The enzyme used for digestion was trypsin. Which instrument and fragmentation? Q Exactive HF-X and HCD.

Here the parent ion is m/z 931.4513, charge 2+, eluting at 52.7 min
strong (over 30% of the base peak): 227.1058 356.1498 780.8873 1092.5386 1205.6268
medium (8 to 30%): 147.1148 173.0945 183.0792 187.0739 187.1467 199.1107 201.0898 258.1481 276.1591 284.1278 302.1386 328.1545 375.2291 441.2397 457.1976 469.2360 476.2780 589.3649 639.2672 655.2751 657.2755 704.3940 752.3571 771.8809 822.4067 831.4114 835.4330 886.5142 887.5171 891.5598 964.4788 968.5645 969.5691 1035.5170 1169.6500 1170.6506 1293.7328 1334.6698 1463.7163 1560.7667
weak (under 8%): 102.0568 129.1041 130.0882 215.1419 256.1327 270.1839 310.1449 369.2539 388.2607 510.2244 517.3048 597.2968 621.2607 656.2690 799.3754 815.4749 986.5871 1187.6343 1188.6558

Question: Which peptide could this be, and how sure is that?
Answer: EATPEELGAEMDLTVEK
Match confidence: 0.99
Close rivals: nothing close

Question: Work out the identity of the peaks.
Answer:
* 147.1148 = y1
* 276.1591 = y2
* 375.2291 = y3
* 476.2780 = y4
* 589.3649 = y5
* 704.3940 = y6
* 835.4330 = y7
* 964.4788 = y8
* 1035.5170 = y9
* 1092.5386 = y10
* 1205.6268 = y11
* 1334.6698 = y12
* 1463.7163 = y13
* 1560.7667 = y14
* 780.8873 = y14 2+
* 831.4114 = y15 2+
* 201.0898 = b2
* 302.1386 = b3
* 657.2755 = b6
* 129.1041 = y1-H2O
* 130.0882 = y1-NH3
* 258.1481 = y2-H2O
* 771.8809 = y14-H2O 2+
* 822.4067 = y15-H2O 2+
* 183.0792 = b2-H2O
* 284.1278 = b3-H2O
* 510.2244 = b5-H2O
* 639.2672 = b6-H2O
* 752.3571 = b7-H2O
* 102.0568 = a1
* 173.0945 = a2
* 187.1467 = int(LT-CO)
* 199.1107 = int(TP)
* 215.1419 = int(LT)
* 227.1058 = int(PE)
* 310.1449 = int(TPE-H2O)
* 328.1545 = int(TPE)
* 356.1498 = int(PEE)
* 457.1976 = int(TPEE)
* 469.2360 = int(PEEL)
* 597.2968 = int(PEELGA)

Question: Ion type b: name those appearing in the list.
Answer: b2, b3 and b6.